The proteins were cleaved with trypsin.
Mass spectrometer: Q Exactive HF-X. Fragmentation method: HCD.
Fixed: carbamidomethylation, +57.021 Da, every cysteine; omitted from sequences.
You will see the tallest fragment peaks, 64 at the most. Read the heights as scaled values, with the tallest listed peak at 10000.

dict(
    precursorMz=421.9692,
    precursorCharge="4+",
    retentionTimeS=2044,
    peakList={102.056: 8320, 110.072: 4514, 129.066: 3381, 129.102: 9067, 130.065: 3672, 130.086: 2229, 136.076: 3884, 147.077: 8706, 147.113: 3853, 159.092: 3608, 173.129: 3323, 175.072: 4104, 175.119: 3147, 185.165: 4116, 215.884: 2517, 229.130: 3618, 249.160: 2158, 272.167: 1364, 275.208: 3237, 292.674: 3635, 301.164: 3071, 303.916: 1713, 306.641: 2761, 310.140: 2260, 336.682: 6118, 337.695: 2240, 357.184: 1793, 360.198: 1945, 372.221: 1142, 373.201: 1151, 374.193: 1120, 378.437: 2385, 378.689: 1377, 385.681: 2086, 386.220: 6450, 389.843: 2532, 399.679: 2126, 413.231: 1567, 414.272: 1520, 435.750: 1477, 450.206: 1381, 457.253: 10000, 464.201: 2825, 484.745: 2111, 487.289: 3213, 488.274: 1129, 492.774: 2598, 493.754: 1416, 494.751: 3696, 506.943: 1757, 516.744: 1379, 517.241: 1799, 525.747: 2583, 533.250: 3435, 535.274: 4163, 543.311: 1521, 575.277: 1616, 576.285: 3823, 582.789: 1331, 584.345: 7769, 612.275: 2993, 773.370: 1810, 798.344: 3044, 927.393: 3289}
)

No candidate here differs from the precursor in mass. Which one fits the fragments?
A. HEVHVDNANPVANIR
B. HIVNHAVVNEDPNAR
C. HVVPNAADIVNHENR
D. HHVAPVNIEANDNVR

It is B, HIVNHAVVNEDPNAR.

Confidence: very high, 99%
Peak annotations:
102.056 → Imm-E
110.072 → Imm-H
175.119 → y1
229.130 → y4^2
301.164 → b5^2
336.682 → b6^2
360.198 → y3
386.220 → b7^2
399.679 → y7-17^2
435.750 → b8^2
457.253 → y4
492.774 → b9^2
798.344 → y7-17